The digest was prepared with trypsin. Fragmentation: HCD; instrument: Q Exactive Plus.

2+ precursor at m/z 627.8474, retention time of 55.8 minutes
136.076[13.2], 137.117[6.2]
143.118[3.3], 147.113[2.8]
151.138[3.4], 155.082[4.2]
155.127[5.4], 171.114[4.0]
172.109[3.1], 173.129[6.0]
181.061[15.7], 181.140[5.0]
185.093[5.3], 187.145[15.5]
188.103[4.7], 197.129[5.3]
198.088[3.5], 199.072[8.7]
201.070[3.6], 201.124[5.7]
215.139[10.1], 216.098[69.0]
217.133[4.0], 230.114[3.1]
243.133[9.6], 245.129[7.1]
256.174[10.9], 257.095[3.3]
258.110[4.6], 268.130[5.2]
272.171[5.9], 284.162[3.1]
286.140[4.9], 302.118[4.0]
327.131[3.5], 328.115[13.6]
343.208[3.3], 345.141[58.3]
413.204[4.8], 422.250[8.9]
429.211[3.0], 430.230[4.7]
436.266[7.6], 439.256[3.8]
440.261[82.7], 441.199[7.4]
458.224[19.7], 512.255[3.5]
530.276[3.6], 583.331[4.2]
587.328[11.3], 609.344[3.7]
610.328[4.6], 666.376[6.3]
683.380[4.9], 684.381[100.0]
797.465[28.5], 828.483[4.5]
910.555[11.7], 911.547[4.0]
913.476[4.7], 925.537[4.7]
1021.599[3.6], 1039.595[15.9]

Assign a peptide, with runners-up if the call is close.
1) SQEIIPFPSTK(+8) (0.99)

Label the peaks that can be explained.
- y1-H2O, 137.117
- y1, 155.127
- int(PS), 185.093
- a2, 188.103
- b2-H2O, 198.088
- b2-NH3, 199.072
- int(EI-CO), 215.139
- b2, 216.098
- int(PF-CO), 217.133
- int(QE-CO), 230.114
- int(EI), 243.133
- int(PF), 245.129
- y2, 256.174
- int(QE), 258.110
- int(PST-H2O), 268.130
- int(PST), 286.140
- b3-H2O, 327.131
- b3-NH3, 328.115
- y3, 343.208
- b3, 345.141
- y4-H2O, 422.250
- int(PFPS), 429.211
- a4, 430.230
- y4, 440.261
- b4-NH3, 441.199
- b4, 458.224
- y5, 587.328
- y6-H2O, 666.376
- y6, 684.381
- y7, 797.465
- y8, 910.555
- y9, 1039.595

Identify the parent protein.
Tyrosyl-DNA phosphodiesterase 2 (TDP2, O95551), residues 193 to 203.

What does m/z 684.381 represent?
m/z 684.381 is identified as y6, representing the last 6 residues (PFPSTK), charge 1+.